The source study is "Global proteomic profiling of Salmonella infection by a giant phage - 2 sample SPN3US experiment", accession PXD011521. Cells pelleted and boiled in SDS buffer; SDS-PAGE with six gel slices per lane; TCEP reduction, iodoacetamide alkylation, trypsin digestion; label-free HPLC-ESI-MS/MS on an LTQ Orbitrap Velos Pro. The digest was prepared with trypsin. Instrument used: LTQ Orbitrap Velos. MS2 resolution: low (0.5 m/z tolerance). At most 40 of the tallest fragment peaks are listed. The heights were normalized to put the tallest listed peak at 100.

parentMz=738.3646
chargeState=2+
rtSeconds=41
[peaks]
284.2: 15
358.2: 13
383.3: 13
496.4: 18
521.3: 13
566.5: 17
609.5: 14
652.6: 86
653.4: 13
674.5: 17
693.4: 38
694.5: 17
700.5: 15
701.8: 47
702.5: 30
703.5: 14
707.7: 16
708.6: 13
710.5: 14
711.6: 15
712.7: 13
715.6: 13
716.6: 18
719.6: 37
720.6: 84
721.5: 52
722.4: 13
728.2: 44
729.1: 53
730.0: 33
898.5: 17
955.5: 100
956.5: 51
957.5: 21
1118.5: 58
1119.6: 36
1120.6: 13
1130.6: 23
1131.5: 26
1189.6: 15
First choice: TANAYGC[+57.0215]ELLVHK - near certain, 99%
Modified residues: carbamidomethylation on C7
Elemental formula: C64H102N18O20S
Monoisotopic mass: 1474.7238 Da
Bonds covered: 9 of 12
Precursor neutral mass: 1474.715 Da
Matched peaks:
284.2 y2
383.3 y3
496.4 y4
609.5 y5
898.5 y7
955.5 y8
1118.5 y9
1189.6 y10
652.6 y11(2+)
358.2 b4
521.3 b5
729.1 precursor-H2O(2+)
956.5 y8 M+1
1119.6 y9 M+1